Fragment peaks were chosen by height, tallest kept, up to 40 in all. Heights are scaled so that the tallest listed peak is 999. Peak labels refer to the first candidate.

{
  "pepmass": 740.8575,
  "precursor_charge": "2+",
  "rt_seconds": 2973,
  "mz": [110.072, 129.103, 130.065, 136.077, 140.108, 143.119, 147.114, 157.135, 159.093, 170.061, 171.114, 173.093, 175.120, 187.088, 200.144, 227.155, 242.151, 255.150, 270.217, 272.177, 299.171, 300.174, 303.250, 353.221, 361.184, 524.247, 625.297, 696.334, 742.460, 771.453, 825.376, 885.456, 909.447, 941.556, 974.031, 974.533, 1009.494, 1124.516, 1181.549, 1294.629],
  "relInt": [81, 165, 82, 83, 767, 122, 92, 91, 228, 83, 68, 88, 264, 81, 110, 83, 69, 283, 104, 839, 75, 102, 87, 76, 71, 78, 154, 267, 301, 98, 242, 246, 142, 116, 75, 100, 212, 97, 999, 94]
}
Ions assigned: 136.077 [imm(Y)] | 143.119 [internal IG-CO] | 159.093 [imm(W)] | 171.114 [internal IG] | 173.093 [internal AT] | 175.120 [y1] | 272.177 [a2] | 300.174 [b2] | 361.184 [y3] | 524.247 [y4] | 625.297 [y5] | 696.334 [y6] | 825.376 [y7] | 1009.494 [y8] | 1124.516 [y9] | 1181.549 [y10] | 1294.629 [y11]
Call: WIGDK(prop)EATYGER, good, 90%
PTMs: propionylation on K5
Elemental formula: C66H97N17O22
Theoretical neutral mass: 1479.6994 Da
Mass error: +0.7 ppm
Matched intensity: 54%
Bonds covered: 10 of 11
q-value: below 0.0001
Taxon: Homo sapiens

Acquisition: Source species: Homo sapiens. The study asks how pediatric glioma histone H3.3 mutations (K27M, G34R, G34V) affect histone modifications alongside aberrant DNA repair. U2OS cells expressing SNAP-tagged wild-type or mutant H3.3 were extracted, and histone bands were profiled for post-translational modifications by label-free LC-MS/MS, with solvent blanks included. Experimental condition: strain: U2OS; material: cells (histone gel bands from total extract). The peptides come from proteins digested with trypsin. Fragmentation was carried out by HCD, with Q Exactive HF as the instrument.